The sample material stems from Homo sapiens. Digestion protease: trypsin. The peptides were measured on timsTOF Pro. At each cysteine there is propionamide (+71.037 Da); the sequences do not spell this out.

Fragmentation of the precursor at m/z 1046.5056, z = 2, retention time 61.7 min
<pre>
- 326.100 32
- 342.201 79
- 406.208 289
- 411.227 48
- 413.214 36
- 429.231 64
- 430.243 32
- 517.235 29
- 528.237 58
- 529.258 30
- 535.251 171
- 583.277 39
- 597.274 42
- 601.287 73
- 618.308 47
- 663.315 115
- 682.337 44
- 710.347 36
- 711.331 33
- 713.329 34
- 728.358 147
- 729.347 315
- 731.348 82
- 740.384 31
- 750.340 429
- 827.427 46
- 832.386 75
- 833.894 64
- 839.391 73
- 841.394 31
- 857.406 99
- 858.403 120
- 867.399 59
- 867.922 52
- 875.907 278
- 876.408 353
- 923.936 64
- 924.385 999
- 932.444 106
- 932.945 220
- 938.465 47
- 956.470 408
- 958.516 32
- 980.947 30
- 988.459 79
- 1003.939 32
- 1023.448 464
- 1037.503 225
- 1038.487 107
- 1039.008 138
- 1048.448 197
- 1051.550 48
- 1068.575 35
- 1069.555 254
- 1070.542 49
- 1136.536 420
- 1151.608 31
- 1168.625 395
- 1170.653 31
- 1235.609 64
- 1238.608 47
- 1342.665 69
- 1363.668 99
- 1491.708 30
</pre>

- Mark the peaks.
  406.21 y4
535.25 y5 +E
663.32 y6 +Q
750.34 y7 +S
924.39 y8 +C
1023.45 y9 +V
1136.54 y10 +L
1235.61 y11 +V
618.31 y11^2
1363.67 y12 +Q
682.34 y12^2
1491.71 y13 +Q
832.39 y15^2 +N(deam)G
875.91 y16^2 +S
932.44 y17^2 +L
342.20 b3 +DIL
429.23 b4 +S
601.29 b6 +N(deam)G
729.35 b7 +Q
857.41 b8 +Q
956.47 b9 +V
1069.56 b10 +L
1168.63 b11 +V
1342.67 b12 +C
517.24 y5-H2O
867.40 y16-NH3^2
923.94 y17-NH3^2
411.23 b4-H2O
583.28 b6-H2O
711.33 b7-H2O
839.39 b8-H2O
938.47 b9-H2O
1051.55 b10-H2O
1151.61 b11-NH3
1037.50 prec-H2O^2
413.21 int. GQQV
876.41 y16^2+i
932.95 y17^2+i

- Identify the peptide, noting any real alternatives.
  DILSN(deam)GQQVLVCSQEGSSR
Confidence in the match: fairly high

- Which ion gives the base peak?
  m/z 924.385: y8, the last 8 residues (CSQEGSSR), charge 1+.